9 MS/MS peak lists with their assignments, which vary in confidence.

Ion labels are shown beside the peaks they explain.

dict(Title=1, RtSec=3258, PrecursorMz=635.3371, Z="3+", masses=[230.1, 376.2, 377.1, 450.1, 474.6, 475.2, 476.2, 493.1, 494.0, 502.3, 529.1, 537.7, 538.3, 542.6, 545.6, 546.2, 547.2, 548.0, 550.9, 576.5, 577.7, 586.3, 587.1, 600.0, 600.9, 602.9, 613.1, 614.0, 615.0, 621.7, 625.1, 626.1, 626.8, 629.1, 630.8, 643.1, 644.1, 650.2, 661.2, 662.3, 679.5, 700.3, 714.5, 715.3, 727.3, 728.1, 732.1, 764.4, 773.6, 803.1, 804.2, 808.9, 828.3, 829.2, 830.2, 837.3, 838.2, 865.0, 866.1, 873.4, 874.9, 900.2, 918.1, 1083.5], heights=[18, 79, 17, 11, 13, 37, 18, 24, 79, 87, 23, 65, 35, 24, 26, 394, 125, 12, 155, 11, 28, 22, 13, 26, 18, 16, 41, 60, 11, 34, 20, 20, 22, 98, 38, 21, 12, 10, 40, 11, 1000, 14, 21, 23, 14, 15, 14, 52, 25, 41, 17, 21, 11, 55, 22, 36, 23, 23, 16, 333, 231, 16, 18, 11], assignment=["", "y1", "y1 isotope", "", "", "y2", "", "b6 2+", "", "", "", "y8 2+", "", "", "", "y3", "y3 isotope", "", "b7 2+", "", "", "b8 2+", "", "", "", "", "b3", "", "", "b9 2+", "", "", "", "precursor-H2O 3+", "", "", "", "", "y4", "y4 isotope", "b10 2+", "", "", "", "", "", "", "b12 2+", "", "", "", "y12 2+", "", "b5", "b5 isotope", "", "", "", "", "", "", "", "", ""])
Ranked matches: {"(+229.16)-GYYSERDAADAVK(+229.16) isolated at M+1": "very strong, 99%"}
Bonds covered: 10 of 12 | Precursor neutral mass: 1902.989 Da (M+1 peak) | Order not fixed by the main ion series: S4-E5

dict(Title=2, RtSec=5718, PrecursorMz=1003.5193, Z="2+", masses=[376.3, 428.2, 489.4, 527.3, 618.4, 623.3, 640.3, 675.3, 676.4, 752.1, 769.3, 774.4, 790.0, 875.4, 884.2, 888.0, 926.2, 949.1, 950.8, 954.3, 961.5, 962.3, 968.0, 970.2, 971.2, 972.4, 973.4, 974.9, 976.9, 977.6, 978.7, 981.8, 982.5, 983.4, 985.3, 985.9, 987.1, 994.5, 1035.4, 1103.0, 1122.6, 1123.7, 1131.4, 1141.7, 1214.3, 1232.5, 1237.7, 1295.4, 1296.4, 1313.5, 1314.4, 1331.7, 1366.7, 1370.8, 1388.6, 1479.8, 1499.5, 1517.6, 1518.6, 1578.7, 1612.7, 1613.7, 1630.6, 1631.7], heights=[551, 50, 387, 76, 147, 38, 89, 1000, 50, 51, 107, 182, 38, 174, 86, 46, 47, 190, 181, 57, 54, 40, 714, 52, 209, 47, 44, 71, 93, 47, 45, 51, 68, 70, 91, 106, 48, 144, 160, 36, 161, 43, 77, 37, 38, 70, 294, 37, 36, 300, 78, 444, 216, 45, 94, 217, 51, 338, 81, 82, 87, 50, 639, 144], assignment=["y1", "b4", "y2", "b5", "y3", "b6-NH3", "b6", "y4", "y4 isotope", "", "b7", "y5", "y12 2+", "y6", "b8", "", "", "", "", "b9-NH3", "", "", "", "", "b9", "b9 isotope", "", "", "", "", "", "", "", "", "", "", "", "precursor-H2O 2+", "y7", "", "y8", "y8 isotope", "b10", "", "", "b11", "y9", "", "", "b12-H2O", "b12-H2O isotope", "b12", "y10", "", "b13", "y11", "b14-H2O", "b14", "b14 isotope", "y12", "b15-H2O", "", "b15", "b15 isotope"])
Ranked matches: {"NVDVVLEDSC(+57.02)TVGEIK(+229.16)": "very strong, 99%"}
Precursor mass error: -0.0 ppm | Bonds covered: 12 of 15 | Precursor neutral mass: 2005.024 Da | Order not fixed by the main ion series: N1-V4

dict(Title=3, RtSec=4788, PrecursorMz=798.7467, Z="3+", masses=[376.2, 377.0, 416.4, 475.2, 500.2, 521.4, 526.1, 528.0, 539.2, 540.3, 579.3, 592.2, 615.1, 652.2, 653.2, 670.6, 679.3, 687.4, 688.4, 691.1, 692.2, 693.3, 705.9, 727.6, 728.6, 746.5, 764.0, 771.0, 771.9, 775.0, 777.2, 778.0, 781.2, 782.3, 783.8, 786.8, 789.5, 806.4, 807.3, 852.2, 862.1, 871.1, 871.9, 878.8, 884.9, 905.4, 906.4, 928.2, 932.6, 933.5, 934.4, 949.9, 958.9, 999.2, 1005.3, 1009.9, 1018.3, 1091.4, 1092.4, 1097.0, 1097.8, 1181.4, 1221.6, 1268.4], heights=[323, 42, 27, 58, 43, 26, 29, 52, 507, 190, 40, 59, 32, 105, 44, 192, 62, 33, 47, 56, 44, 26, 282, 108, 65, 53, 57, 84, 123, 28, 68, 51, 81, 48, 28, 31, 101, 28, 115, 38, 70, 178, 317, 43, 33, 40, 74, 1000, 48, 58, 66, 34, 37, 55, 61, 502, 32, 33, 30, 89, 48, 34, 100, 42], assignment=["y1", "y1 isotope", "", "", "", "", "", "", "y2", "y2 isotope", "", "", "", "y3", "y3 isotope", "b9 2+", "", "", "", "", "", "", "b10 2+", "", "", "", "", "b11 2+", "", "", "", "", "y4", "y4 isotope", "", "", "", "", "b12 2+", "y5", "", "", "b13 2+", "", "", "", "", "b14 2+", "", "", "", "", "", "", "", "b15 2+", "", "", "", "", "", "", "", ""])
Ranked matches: {"(+229.16)-YQNEFNTNVAMAEIYK(+229.16) isolated at M+1": "strong, 90%"}
Bonds covered: 7 of 15 | Precursor neutral mass: 2393.218 Da (M+1 peak) | Order not fixed by the main ion series: Y1-V9

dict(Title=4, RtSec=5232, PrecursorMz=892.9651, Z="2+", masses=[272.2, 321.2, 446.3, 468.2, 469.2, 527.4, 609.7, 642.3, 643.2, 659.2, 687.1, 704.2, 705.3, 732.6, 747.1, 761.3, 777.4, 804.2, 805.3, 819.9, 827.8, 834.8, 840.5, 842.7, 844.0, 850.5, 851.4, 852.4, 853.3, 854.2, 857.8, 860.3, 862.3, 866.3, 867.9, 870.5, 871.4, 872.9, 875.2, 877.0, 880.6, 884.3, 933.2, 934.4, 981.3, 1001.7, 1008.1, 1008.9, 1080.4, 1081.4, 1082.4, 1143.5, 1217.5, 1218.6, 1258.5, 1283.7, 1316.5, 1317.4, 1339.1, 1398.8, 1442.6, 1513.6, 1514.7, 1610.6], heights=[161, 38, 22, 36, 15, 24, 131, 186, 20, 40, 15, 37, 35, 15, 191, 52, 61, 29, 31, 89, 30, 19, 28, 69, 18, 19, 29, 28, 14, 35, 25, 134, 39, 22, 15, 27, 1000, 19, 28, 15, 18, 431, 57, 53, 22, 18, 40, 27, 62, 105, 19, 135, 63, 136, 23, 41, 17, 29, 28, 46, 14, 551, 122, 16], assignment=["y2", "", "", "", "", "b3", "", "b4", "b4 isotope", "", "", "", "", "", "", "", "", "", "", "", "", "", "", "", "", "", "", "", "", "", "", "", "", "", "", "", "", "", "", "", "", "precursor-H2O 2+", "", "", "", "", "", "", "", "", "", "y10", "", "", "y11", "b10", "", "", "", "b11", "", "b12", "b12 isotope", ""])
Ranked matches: {"(+229.16)-ILAN(+0.98)GEIVQDDDPR": "very strong, 99%"}
Precursor mass error: +0.1 ppm | Bonds covered: 5 of 13 | Precursor neutral mass: 1783.916 Da | Order not fixed by the main ion series: I1-A3, G5-D10, P13-R14

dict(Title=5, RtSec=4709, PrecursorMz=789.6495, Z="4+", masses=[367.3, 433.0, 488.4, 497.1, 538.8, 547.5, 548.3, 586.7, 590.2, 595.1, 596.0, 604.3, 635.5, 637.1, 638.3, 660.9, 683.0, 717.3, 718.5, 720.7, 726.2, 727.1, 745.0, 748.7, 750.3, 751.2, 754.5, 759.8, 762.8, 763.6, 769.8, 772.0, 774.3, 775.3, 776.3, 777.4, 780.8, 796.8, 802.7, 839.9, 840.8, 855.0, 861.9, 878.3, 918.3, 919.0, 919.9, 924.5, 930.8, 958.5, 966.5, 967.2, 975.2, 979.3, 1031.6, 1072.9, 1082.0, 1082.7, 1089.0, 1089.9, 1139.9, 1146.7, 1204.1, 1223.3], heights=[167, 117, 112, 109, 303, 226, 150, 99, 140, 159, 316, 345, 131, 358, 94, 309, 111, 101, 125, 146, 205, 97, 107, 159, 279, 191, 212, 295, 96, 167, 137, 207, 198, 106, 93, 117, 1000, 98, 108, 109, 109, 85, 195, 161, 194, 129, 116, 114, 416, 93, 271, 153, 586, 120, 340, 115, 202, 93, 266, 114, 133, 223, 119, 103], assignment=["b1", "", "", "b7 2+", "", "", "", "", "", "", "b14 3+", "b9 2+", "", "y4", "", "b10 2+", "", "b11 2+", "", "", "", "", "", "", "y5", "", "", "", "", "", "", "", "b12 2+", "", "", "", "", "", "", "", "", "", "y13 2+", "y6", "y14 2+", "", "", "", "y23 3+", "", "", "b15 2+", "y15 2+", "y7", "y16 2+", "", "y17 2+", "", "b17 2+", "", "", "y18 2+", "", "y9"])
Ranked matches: {"(+229.16)-HPNGTQETILLNHTFN(+0.98)ETQIEWFR": "moderate, 70%", "(+229.16)-HPNGTQETILLN(+0.98)HTFNETQIEWFR": "very weak, 25%"}
Precursor neutral mass: 3154.569 Da

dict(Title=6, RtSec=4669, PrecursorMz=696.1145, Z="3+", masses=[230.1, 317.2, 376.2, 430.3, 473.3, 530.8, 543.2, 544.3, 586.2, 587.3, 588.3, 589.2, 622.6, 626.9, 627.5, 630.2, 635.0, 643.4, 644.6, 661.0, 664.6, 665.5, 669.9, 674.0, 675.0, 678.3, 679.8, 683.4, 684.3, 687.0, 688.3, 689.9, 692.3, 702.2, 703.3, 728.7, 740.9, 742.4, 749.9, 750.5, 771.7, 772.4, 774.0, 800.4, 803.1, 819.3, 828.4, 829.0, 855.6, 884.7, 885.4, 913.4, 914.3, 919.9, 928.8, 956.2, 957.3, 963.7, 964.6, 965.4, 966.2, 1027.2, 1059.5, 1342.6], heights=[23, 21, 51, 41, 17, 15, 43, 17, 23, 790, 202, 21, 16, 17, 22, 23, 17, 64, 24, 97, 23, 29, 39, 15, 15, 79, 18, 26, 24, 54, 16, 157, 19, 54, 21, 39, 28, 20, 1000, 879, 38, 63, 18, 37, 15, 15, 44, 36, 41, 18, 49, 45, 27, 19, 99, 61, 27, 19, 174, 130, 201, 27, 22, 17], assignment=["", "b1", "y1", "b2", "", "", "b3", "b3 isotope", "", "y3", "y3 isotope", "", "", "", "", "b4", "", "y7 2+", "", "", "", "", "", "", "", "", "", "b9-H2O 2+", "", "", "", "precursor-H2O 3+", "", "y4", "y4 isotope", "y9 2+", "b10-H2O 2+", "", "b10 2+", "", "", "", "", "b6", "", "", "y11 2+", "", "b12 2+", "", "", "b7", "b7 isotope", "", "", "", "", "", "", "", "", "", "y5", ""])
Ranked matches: {"(+229.16)-SLLSGLLIK(+229.16)DPNK(+229.16) isolated at M+1": "very strong, 99%"}
Bonds covered: 10 of 12 | Precursor neutral mass: 2085.322 Da (M+1 peak) | Order not fixed by the main ion series: G5-L6, P11-N12

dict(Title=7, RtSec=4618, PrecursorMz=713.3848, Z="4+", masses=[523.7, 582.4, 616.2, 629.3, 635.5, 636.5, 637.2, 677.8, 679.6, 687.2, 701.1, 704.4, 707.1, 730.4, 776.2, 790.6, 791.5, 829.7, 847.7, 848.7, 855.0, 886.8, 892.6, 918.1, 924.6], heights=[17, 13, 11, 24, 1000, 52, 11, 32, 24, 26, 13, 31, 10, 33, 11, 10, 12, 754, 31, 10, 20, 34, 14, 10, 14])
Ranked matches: {"(+229.16)-ILYNGPEITK(+229.16)EEEAC(+57.02)QDLLR isolated at M+1": "very weak, 35%", "none of these": "moderate, 65%"}
Precursor neutral mass: 2849.510 Da (M+1 peak)

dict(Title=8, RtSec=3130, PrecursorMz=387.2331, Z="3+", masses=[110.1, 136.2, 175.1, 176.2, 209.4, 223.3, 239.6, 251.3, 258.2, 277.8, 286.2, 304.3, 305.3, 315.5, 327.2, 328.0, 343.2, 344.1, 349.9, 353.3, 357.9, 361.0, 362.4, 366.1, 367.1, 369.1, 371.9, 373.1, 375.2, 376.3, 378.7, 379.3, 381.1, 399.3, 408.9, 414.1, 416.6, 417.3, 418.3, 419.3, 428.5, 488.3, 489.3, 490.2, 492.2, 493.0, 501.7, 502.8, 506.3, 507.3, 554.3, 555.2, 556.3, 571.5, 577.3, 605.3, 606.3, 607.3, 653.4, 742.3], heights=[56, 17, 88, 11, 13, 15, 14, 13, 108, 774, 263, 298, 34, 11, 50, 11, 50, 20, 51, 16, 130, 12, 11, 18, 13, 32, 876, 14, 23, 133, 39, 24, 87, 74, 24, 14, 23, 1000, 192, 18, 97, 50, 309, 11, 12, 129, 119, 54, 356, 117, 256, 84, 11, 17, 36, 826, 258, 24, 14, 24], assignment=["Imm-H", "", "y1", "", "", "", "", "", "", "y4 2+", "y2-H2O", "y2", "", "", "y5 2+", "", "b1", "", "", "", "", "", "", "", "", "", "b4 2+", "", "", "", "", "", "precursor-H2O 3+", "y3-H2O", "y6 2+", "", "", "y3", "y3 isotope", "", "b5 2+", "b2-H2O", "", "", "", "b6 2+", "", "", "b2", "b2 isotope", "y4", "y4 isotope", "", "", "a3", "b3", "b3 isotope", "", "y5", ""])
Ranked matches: {"(+229.16)-LYVHIER isolated at M+1": "very strong, 99%"}
Bonds covered: 6 of 6 | Precursor neutral mass: 1158.677 Da (M+1 peak) | Order not fixed by the main ion series: none

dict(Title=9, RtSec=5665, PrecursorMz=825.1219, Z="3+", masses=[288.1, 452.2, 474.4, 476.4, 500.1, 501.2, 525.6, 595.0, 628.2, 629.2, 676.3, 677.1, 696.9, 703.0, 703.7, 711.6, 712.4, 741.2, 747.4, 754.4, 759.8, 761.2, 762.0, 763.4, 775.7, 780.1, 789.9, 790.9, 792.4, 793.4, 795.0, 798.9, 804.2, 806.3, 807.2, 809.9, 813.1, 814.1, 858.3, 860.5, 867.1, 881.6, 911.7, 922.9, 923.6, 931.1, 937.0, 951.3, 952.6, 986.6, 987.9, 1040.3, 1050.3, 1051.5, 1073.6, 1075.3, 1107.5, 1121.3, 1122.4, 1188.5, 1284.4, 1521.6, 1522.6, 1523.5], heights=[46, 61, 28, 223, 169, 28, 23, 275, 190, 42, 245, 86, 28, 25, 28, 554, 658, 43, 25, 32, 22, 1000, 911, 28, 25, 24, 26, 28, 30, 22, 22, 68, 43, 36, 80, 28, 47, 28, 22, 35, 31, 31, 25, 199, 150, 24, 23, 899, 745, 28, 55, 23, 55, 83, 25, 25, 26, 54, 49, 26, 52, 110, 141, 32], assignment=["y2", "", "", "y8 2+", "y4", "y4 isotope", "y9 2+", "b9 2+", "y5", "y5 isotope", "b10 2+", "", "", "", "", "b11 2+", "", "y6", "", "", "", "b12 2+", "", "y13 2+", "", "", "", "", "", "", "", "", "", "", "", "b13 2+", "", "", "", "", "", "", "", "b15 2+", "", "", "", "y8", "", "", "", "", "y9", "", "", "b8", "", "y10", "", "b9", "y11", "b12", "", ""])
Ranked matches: {"(+229.16)-TQC(+57.02)SLAGQLYAVPLIQPDLR isolated at M+1": "very strong, 99%"}
Bonds covered: 11 of 19 | Precursor neutral mass: 2472.344 Da (M+1 peak) | Order not fixed by the main ion series: T1-G7, P17-D18, L19-R20

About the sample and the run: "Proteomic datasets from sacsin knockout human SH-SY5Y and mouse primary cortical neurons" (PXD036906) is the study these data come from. The sample comes from Mus musculus. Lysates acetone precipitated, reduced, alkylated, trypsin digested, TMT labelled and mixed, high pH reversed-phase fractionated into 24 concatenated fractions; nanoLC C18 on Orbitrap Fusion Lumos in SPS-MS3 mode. Digestion protease: trypsin. Frag. method: CID. Fragment tolerance: 0.5 m/z.